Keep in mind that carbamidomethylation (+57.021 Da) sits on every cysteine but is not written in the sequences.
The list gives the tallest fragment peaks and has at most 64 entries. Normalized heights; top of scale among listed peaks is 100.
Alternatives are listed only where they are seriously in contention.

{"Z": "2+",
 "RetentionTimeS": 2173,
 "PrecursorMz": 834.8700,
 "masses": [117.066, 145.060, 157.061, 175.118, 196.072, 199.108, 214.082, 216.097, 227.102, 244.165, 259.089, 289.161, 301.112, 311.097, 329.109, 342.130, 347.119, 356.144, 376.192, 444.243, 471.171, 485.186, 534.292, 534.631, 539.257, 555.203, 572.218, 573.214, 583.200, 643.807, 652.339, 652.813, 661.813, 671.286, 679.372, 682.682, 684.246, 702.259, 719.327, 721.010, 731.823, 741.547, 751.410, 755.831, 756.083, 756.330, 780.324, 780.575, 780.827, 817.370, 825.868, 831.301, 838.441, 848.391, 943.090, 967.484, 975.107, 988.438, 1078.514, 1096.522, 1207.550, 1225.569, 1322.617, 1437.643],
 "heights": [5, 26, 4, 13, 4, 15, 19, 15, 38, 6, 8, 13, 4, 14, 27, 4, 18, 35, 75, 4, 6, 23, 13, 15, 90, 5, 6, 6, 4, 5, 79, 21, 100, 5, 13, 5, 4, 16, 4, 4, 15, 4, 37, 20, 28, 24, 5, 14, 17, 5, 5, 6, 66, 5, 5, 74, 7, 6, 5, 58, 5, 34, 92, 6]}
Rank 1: GSSDPEEESVLYSNR
ID confidence: high
Elemental formula: C68H105N19O30 | Theoretical neutral mass: 1667.7275 Da | Share of listed intensity explained: 79% | Protein: Mitochondrial import receptor subunit TOM34 (TOMM34, Q15785) | Position in protein: 43-57 | Protein's organism: Homo sapiens | Precursor neutral mass: 1667.725 Da | Order taken from the database: G1-S2
Annotated peaks:
a2 117.066
b2 145.060
y1 175.118
int(PE-CO) 199.108
b3-H2O 214.082
int(PE) 227.102
y2 289.161
b4-H2O 329.109
int(DPE) 342.130
b4 347.119
int(PEE) 356.144
y3 376.192
int(DPEE) 471.171
int(PEEE) 485.186
y4 539.257
b6-H2O 555.203
int(PEEES) 572.218
b6 573.214
y5 652.339
y11-H2O^2 652.813
y11^2 661.813
int(PEEESV) 671.286
b7-H2O 684.246
b7 702.259
y12^2 719.327
y6 751.410
prec-H2O^2 825.868
b8 831.301
y7 838.441
y8 967.484
y9-H2O 1078.514
y9 1096.522
y10-H2O 1207.550
y10 1225.569
y11 1322.617
y12 1437.643

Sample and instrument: Sample from Homo sapiens. The sample: strain: K562; treatment: none (nuclear proteome); extract: nuclear extract, FASP digest; method: label-free, SAX fractionation; fraction: SAX pH 3. Fragmented by HCD.